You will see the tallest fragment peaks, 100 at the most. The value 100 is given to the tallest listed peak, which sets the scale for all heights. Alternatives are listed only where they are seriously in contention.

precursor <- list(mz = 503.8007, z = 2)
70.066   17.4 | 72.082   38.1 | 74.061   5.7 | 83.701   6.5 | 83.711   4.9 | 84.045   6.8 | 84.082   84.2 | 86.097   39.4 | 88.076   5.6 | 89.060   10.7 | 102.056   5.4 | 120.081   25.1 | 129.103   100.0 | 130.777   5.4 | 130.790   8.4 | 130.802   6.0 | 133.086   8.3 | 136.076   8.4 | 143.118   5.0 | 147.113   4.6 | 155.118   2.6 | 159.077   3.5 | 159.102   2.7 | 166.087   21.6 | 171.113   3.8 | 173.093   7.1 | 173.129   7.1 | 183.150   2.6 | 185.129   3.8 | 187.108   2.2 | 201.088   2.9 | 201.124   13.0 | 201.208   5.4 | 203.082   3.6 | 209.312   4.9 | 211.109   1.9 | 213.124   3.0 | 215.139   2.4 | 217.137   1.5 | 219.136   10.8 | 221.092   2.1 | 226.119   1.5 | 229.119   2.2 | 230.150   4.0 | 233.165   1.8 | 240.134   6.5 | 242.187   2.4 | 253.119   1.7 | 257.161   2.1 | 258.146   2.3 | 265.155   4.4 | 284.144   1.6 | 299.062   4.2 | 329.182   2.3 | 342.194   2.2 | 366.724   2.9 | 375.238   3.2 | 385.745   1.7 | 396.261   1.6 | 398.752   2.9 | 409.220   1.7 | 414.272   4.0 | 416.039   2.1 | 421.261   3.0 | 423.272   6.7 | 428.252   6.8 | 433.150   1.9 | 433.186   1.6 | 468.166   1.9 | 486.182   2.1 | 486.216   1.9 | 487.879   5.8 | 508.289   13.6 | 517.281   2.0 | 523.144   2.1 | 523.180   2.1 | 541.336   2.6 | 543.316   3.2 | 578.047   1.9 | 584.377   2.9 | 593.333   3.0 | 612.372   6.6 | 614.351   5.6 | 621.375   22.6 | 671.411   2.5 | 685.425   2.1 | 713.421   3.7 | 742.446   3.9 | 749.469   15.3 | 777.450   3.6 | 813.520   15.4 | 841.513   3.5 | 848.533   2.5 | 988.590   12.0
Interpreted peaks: {"imm V": 72.082, "imm T": 74.061, "imm E-H2O": 84.045, "imm K-NH3": 84.082, "imm L/I": 86.097, "imm E": 102.056, "imm F": 120.081, "y(1)": 166.087, "b(2)-NH3": 213.124, "b(2)": 230.150, "y(2)": 265.155, "internal-KEA": 329.182, "b(4)-H2O": 396.261, "b(4)": 414.272, "b(8)++": 421.261, "internal-KEAV": 428.252, "y(5)": 593.333, "b(6)": 671.411, "b(7)": 742.446, "y(7)": 777.450, "a(8)": 813.520, "b(8)": 841.513}
Top candidate: KTALKEAVF [98%]
Modifications: none
Precursor mass error: +1.0 ppm
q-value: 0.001
From protein: CLIP-associating protein 1 (CLASP1, Q7Z460)
Protein positions: 1278-1286
Measured neutral mass: 1005.587 Da
Residues the ladder does not order: K1-T2, A3-L4, K5-E6

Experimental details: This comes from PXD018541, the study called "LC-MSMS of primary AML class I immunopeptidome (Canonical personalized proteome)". The specimen is from Homo sapiens. Sample details: material: leukemic blasts; clinical group: acute myeloid leukemia; extract: MHC class I peptides. The peptides went into the measurement without being digested by a protease. MS/MS acquired on Q Exactive HF.